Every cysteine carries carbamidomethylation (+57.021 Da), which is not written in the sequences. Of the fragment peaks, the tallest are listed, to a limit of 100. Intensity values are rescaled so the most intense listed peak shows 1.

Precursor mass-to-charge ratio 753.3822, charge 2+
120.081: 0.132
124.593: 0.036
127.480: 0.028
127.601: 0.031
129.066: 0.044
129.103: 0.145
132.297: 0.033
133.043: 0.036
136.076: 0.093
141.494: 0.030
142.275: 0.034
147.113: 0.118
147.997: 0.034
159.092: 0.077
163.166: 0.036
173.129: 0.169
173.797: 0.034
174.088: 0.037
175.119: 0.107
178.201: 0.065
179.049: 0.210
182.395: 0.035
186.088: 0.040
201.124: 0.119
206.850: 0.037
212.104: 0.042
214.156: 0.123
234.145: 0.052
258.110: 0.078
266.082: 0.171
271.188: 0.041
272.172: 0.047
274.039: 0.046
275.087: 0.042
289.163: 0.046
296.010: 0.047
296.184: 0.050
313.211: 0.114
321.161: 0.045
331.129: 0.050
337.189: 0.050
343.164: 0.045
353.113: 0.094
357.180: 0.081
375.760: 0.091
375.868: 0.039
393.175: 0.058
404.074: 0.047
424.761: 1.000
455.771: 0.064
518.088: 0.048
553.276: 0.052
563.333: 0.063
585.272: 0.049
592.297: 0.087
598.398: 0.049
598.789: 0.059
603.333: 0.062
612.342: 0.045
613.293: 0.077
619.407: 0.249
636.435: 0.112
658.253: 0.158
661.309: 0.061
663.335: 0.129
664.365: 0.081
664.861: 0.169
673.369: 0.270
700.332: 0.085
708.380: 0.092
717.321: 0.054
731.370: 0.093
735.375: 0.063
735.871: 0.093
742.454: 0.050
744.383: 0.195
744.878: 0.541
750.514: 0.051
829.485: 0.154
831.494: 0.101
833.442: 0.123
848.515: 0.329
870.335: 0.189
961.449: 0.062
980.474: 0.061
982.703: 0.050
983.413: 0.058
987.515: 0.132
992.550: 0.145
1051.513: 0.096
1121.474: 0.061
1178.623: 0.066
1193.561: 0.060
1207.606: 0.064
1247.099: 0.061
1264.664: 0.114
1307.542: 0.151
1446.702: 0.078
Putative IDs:
- RRPLLPDGTFSSC (99%)
Elemental formula: C64H104N20O20S
Theoretical neutral mass: 1504.7456 Da
Precursor error: +2.8 ppm
Cleavages seen: 7 of 12
Species: Homo sapiens
Stretches of unproven order: P3-L4, P6-D7, G8-F10
Peaks accounted for: 179.049 y1; 266.082 y2; 353.113 y3; 658.253 y6; 870.335 y8; 983.413 y9; 1193.561 y11; 313.211 b2; 636.435 b5; 848.515 b7; 424.761 b7++; 664.365 b12++; 296.184 b2-NH3; 619.407 b5-NH3; 831.494 b7-NH3; 744.383 p-H2O++; 744.878 p-NH3++; 120.081 F immonium; 133.043 C(cam) immonium

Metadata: Species of origin: Homo sapiens. Sample details: strain: HEK293T; material: cells, anti-FLAG immunoprecipitate (SETD5 gel band); genotype: Flag-SETD5 and OGT overexpression; treatment: Thiamet-G (OGA inhibitor); extract: anti-FLAG immunoprecipitation, in-gel tryptic digest. The protease used was trypsin. Spectra were recorded on Orbitrap Fusion Lumos using HCD fragmentation.